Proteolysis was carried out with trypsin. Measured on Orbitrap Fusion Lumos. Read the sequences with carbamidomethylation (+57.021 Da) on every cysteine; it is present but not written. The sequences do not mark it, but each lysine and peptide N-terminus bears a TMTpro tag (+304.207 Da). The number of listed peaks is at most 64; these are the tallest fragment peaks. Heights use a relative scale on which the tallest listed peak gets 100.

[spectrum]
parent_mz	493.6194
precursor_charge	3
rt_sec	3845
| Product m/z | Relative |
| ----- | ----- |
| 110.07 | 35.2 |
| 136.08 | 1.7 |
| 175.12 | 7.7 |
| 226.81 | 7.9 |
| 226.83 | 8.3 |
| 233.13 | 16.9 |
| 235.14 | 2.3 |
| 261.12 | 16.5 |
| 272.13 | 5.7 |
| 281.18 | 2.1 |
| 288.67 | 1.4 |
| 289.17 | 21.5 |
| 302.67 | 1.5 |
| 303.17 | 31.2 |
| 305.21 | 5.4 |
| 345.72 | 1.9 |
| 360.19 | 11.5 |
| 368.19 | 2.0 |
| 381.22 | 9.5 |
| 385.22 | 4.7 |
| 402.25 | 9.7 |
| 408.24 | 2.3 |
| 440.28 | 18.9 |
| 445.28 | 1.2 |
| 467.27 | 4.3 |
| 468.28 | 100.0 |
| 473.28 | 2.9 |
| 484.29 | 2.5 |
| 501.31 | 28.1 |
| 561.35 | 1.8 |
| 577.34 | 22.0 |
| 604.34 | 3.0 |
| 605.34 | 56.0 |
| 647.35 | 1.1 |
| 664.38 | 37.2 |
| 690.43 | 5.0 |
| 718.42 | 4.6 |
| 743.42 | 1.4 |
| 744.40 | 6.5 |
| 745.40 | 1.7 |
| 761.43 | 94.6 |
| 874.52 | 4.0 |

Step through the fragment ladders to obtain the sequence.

Converting the precursor at m/z 493.6194 (3+) to neutral mass gives 1477.836 Da.

y ladder, starting at 19.018 for water plus a proton, read from the C-terminus:
y1 175.12: +156.10 = R
y3 402.25: +227.13 = a gap that fits A + R, or L/I + N, or Q + V (order open)
y4 501.31: +99.06 = V
y5 664.38: +163.07 = Y
y6 761.43: +97.05 = P
y7 874.52: +113.09 = L/I
Whole peptide (MH+) minus the last y ion: 604.32 = a gap that fits H + Y, or N + W, after taking off the terminal +304.21 (order open)

b series | from N-terminus | start H+ (1.007):
b1 468.28: +467.27 = Y with the terminal +304.21
b2 605.34: +137.06 = H
b3 718.42: +113.08 = L/I

So far the sequence reads YHLPYV(227.13 Da)R, with masses in place of the unread parts. L is written for L/I.

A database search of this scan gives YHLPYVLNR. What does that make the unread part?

LN accounts for the 227.13 gap (calc. 227.127).
Peptide mass: 1477.837 Da (calculated).

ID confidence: very high, 99%
Interpreted peaks: 175.12 y1; 402.25 y3; 501.31 y4; 664.38 y5; 761.43 y6; 381.22 y6²⁺; 874.52 y7; 468.28 b1; 605.34 b2; 303.17 b2²⁺; 718.42 b3; 408.24 b4²⁺; 272.13 y2-NH3; 385.22 y3-NH3; 484.29 y4-NH3; 647.35 y5-NH3; 744.40 y6-NH3; 440.28 a1; 577.34 a2; 690.43 a3; 233.13 PY-CO internal; 261.12 PY internal; 360.19 PYV internal; 473.28 LPYV internal; 110.07 Imm-H; 136.08 Imm-Y; 305.21 whole tag